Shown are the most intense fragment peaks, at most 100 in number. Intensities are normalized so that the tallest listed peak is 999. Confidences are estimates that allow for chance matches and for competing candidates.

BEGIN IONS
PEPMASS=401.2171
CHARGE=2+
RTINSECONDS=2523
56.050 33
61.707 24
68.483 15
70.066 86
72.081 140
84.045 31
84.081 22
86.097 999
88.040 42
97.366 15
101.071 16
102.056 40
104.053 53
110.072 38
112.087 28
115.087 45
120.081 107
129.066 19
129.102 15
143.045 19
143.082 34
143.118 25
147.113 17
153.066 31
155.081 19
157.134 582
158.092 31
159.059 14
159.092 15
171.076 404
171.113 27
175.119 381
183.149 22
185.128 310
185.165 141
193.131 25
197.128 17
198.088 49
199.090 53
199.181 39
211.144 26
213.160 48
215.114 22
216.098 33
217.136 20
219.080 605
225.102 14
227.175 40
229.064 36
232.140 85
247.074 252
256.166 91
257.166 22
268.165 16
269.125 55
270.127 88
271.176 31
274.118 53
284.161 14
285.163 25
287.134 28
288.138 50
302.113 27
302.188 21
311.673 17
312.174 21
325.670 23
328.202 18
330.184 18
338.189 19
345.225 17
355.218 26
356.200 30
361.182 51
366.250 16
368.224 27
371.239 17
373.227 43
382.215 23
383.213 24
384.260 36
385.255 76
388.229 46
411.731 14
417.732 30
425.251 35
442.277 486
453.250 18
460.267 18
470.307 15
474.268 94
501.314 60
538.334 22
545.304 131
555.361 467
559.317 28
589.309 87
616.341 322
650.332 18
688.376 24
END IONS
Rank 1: DMLGPIR (confidence 0.95)
Precursor mass error: -2.3 ppm
Backbone bonds with an ion: 4 of 6
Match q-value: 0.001
Source protein: Nucleotide-binding protein Pden_2850 (Pden_2850, A1B5Z0)
Protein positions: 136-142
Measured neutral mass: 800.420 Da
Labelled peaks: 175.119 y1, 385.255 y3, 442.277 y4, 555.361 y5, 247.074 b2, 158.092 y1-NH3, 271.176 y2-NH3, 425.251 y4-NH3, 538.334 y5-NH3, 229.064 b2-H2O, 88.040 a1, 219.080 a2, 143.118 LG-CO internal, 155.081 GP internal, 171.113 LG internal, 183.149 PI-CO internal, 211.144 PI internal, 268.165 LGP internal, 70.066 P immonium, 86.097 L/I immonium, 104.053 M immonium, 112.087 R-NH3 immonium

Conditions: Sample: Paracoccus denitrificans SD1. Cell pellets lysed in detergent with heat and sonication, reduced (TCEP), alkylated (iodoacetamide), SP3 cleanup and tryptic digest, C18 desalting; nanoLC C18 reversed-phase, Orbitrap, data-independent acquisition. Sample details: material: cells. enzyme=trypsin. Fragment spectra were generated by HCD and measured on Orbitrap Exploris 480.